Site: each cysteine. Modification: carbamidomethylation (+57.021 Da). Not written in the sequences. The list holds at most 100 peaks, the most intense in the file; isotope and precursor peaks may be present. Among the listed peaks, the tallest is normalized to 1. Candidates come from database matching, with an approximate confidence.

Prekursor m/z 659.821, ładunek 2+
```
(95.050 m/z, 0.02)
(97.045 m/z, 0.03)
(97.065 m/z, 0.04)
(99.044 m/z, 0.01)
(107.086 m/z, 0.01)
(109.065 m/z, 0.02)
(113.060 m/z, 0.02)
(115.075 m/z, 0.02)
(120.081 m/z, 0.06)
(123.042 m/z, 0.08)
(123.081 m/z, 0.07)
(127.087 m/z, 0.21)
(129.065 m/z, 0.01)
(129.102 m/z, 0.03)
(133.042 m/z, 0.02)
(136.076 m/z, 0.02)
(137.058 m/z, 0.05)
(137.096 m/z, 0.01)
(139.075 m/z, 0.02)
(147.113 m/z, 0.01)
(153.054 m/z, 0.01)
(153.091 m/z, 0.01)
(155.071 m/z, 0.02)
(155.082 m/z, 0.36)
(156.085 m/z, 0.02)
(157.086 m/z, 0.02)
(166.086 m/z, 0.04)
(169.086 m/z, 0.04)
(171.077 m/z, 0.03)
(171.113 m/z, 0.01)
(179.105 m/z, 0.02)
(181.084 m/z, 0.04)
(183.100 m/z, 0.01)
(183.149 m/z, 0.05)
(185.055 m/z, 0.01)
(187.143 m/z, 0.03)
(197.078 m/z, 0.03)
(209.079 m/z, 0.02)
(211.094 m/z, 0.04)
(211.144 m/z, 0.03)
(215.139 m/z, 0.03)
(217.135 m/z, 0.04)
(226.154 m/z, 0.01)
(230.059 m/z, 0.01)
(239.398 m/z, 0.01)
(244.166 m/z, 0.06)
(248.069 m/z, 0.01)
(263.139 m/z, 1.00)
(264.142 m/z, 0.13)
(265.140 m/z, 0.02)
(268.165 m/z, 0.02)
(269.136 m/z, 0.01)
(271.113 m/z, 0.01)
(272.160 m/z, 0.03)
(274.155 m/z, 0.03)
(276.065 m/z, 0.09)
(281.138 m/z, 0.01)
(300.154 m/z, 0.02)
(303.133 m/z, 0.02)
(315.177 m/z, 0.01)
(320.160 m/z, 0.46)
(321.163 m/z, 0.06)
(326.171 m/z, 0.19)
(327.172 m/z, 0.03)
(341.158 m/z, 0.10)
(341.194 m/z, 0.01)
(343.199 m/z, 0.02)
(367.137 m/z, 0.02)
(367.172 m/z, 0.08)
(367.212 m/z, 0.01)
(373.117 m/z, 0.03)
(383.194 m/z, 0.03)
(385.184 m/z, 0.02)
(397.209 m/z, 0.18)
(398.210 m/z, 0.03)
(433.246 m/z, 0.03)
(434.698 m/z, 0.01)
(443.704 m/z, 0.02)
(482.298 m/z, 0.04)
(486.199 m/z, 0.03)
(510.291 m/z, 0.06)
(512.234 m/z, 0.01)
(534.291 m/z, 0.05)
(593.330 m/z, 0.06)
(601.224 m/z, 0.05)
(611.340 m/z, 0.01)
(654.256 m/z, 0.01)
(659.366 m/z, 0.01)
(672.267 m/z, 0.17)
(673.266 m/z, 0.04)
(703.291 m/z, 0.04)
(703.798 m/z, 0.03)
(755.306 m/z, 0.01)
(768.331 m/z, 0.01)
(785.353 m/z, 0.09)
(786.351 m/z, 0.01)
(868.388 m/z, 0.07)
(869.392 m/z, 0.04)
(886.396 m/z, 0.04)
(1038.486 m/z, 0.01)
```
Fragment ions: y1 +F at 166.086, y2 +P at 263.139, y3 +G at 320.160, y4 +L at 433.246, y5 +T at 534.291, b2 +CD at 276.065, b3 +P at 373.117, b4 +L at 486.199, b5 +D at 601.224, b6 +A at 672.267, b7 +I at 785.353, b8 +T at 886.396, b6-H2O at 654.256, b8-H2O at 868.388, b10-H2O at 1038.486, a1 at 133.042, a2 at 248.069, GP-CO internal at 127.087, GP internal at 155.082, LG internal at 171.113, PL-CO internal at 183.149, IT-CO internal at 187.143, PL internal at 211.144, IT internal at 215.139, LGP internal at 268.165, TLG internal at 272.160, LDA internal at 300.154, DPL internal at 326.171, PLDA internal at 397.209, PLDAI internal at 510.291, PLDAIT internal at 611.340, immonium F at 120.081, GP internal iso1 at 156.085, y2 iso1 at 264.142, y3 iso1 at 321.163, DPL internal iso1 at 327.172, PLDA internal iso1 at 398.210, b6 iso1 at 673.266, b7 iso1 at 786.351, b8-H2O iso1 at 869.392
Best candidate: CDPLDAITLGPF
Assignment confidence: firm, 99%
Modified residues: only the fixed ones
Explained intensity: 71%
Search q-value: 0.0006
Protein match: Tenascin-like protein (GL50803_008687, A8BWN3)

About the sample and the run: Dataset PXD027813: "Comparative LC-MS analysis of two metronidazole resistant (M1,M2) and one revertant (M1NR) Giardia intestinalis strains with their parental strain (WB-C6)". This one is from Giardia lamblia ATCC 50803. Experimental condition: material: trophozoite cells; medium: TYI-S-33; strain: WB-C6; genotype: parental, metronidazole sensitive. Protein cleavage by trypsin. The instrument in this experiment was Q Exactive Plus; ions were fragmented by HCD.